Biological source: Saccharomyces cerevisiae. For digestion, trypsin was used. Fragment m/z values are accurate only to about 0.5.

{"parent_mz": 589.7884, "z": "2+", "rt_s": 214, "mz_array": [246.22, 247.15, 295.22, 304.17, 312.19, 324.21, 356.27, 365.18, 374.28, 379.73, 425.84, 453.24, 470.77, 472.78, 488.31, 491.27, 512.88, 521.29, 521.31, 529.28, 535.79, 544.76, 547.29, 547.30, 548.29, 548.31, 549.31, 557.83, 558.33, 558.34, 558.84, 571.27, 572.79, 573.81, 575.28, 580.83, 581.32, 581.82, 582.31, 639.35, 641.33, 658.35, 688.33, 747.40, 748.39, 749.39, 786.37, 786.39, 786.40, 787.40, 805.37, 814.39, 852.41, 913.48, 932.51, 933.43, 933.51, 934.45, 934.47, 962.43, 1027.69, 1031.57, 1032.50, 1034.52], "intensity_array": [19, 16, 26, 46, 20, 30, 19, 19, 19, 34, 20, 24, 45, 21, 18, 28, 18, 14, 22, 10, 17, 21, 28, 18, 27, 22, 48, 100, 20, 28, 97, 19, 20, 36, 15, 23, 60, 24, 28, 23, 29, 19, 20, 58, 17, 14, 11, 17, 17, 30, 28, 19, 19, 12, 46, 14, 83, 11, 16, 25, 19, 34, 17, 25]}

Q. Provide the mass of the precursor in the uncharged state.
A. Using (m/z − 1.00728) × 2, the mass is 1177.562 Da.

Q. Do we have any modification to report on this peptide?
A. Yes: oxidation on M1.

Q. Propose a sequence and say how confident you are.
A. M(+15.99)VGKDEEQVK (secure, 99%)

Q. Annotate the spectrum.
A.
246.22	y2
374.28	y3
747.40	y6
932.51	y8
1031.57	y9
247.15	b2
304.17	b3
547.29	b5
805.37	b7
933.51	b8
356.27	y3-H2O
529.28	b5-H2O
658.35	b6-H2O
787.40	b7-H2O
580.83	p-H2O²⁺
748.39	y6 13C
934.45	b8 13C

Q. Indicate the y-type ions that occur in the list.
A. y2, y3, y6, y8 and y9.

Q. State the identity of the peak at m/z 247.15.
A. Peak m/z 247.15 -> b2: the first 2 residues (MV), charge 1+.

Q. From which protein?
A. Glucose-6-phosphate isomerase (PGI1, P12709), residues 446 to 455.

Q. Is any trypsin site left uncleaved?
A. The count is 1, after K4.